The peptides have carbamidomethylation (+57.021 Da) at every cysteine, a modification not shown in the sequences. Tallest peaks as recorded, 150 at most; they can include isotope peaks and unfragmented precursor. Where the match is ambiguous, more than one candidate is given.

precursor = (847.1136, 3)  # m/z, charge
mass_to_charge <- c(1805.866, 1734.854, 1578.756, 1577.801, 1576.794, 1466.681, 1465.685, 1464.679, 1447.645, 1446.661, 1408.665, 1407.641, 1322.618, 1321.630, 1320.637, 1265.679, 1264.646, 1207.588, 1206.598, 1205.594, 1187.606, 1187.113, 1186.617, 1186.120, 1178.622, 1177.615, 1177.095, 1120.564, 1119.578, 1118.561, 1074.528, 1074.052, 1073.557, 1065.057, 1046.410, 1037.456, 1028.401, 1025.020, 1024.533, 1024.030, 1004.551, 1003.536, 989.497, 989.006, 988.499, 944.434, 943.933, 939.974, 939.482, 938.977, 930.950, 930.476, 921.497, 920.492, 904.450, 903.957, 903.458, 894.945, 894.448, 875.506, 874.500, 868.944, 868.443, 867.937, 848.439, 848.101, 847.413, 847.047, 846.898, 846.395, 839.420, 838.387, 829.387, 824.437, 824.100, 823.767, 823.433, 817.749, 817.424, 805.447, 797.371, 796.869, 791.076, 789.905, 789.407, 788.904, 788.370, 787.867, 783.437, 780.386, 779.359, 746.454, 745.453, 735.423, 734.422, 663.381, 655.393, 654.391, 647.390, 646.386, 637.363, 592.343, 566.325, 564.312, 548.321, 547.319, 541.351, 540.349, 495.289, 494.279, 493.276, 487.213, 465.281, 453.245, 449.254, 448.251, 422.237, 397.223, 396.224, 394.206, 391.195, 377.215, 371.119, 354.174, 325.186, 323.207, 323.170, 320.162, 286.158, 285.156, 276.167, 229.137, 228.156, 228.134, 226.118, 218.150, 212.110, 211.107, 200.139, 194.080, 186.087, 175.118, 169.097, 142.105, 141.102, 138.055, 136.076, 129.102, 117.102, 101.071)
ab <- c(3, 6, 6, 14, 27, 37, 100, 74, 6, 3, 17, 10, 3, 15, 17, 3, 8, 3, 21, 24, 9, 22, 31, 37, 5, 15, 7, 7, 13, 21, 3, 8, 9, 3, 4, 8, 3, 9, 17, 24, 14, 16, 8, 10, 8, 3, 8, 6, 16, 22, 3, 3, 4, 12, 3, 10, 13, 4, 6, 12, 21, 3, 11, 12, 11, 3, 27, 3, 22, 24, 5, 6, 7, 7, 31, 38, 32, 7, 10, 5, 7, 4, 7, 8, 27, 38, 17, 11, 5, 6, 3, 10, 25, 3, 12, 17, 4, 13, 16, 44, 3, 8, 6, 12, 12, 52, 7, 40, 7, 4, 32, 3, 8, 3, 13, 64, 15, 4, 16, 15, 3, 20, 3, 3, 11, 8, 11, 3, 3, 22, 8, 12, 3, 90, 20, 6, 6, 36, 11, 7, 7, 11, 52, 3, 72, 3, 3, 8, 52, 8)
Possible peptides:
  APPQVAVAAGTPNTSGSIHENPPKAK (prob. 0.99)
PTMs: none; Calculated monoisotopic mass: 2538.3190 Da; Error: -0.0 ppm; Share of listed intensity explained: 45%; Bond coverage: 17 of 25; Source protein: IQ domain-containing protein N (IQCN, Q9H0B3); Taxon: Homo sapiens; Precursor neutral mass: 2538.319 Da; Order taken from the database: P3-Q4, P12-T14, G16-I18, P22-K24, A25-K26
Assignments: a2 at 141.102 | b2 at 169.097 | y5 at 540.349 | y15++ at 788.904 | y25+++ M+1 at 823.767 | y24++ at 1186.120 | b5 at 493.276 | y25+++ at 823.433 | y25+++ M+2 at 824.100 | y24++ M+1 at 1186.617 | y15++ M+1 at 789.407 | y15 at 1576.794 | y21++ at 1024.030 | y24++ M+2 at 1187.113 | y19++ at 938.977 | y21++ M+1 at 1024.533 | b7 at 663.381 | y19++ M+1 at 939.482 | int. PQVA at 396.224 | int. PPQV at 422.237 | b4 at 394.206 | y11 at 1177.615 | y15 M+1 at 1577.801 | y6 at 654.391 | y18++ at 903.458 | y8 at 920.492 | b8 at 734.422 | b6 at 564.312 | y17++ at 867.937 | int. PPQ at 323.170 | int. PQV at 325.186 | y2-H2O at 200.139 | y17++ M+1 at 868.443 | y18++ M+1 at 903.957 | y20++ M+1 at 989.006 | y22++ at 1073.557 | y24++ M+3 at 1187.606 | y1-H2O at 129.102 | y15++ M+2 at 789.905 | y22++ M+1 at 1074.052 | int. PPQVAV at 592.343 | y12 at 1264.646 | y20++ at 988.499 | imm(Q) at 101.071 | int. PPK at 323.207 | a5 at 465.281 | y25+++ M+3 at 824.437 | int. PQVAV at 495.289 | y5 M+1 at 541.351 | y24+++ at 791.076 | y15-NH3++ at 780.386 | int. PQVAVA at 566.325 | y17 at 1734.854 | y2 at 218.150 | y18-H2O++ at 894.448 | y16++ at 839.420 | y11 M+1 at 1178.622 | b9 at 805.447 | y7 at 783.437 | b5 M+1 at 494.279 | y6 M+1 at 655.393 | y18-H2O++ M+1 at 894.945 | y8 M+1 at 921.497 | a2 M+1 at 142.105 | y6-NH3 at 637.363 | y17++ M+2 at 868.944 | y22-NH3++ at 1065.057 | b8 M+1 at 735.423 | y19-NH3++ at 930.476

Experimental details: organism=Homo sapiens. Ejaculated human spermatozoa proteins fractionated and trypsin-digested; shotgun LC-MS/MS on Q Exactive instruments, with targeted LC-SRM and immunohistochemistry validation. The proteins were cleaved with trypsin. Frag. method: HCD.